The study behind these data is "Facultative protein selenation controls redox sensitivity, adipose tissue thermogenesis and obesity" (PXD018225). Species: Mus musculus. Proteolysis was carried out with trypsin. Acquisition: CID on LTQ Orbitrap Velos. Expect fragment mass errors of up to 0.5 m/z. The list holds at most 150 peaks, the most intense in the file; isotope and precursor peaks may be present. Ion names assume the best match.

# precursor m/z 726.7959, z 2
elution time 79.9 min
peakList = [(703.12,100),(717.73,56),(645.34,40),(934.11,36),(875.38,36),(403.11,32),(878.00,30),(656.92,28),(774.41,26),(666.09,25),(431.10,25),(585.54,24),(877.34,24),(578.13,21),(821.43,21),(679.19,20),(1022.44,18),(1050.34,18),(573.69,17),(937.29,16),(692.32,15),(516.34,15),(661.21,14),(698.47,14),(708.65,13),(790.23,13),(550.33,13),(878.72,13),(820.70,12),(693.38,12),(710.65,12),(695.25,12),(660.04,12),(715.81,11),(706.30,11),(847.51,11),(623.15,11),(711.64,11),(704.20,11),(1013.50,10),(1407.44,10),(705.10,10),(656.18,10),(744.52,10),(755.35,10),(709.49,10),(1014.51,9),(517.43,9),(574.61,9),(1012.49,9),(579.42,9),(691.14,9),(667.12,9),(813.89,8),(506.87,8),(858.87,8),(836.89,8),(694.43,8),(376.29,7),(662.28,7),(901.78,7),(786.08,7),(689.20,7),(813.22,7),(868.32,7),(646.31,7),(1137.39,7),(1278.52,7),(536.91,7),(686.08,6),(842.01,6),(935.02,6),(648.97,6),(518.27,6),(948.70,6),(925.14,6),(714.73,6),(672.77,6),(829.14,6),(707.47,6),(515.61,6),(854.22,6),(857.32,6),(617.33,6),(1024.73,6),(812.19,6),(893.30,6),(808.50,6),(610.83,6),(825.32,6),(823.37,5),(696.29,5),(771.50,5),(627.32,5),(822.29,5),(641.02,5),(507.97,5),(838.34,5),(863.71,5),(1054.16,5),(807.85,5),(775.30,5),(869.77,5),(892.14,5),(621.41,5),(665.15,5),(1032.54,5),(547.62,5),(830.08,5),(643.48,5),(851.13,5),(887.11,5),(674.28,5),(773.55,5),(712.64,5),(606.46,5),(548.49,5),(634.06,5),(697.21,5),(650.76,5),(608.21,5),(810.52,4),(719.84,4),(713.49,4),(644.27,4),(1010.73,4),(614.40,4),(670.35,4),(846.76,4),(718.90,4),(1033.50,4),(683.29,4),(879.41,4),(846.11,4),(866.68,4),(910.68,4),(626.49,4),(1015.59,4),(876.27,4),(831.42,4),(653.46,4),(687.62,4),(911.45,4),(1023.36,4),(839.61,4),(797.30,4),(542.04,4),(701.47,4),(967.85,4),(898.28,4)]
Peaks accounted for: y2 or a3 at 403.11 | b3 at 431.10 | y3 at 516.34 | b4 at 578.13 | y4-H2O at 627.32 | y4 at 645.34 | y4 M+1 at 646.31 | b5-H2O at 661.21 | b5-H2O M+1 at 662.28 | b5 at 679.19 | precursor-H2O++ at 717.73 | y5 at 774.41 | y5 M+1 at 775.30 | b6-H2O at 790.23 | y6-H2O at 857.32 | y6 at 875.38 | y6 M+1 at 876.27 | b7 at 937.29 | y7 at 1022.44 | y7 M+1 at 1023.36 | b8 at 1050.34 | y8 at 1137.39 | b9 at 1278.52
ID: C[+125.0477]SDFTEEIC[+125.0477]R
Est. probability: 99%
PTMs: N-ethylmaleimide on C1 and N-ethylmaleimide on C9; Theoretical neutral mass: 1451.5697 Da; Matched intensity: 27%; Backbone bonds with an ion: 8 of 9; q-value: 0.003; Observed mass: 1451.577 Da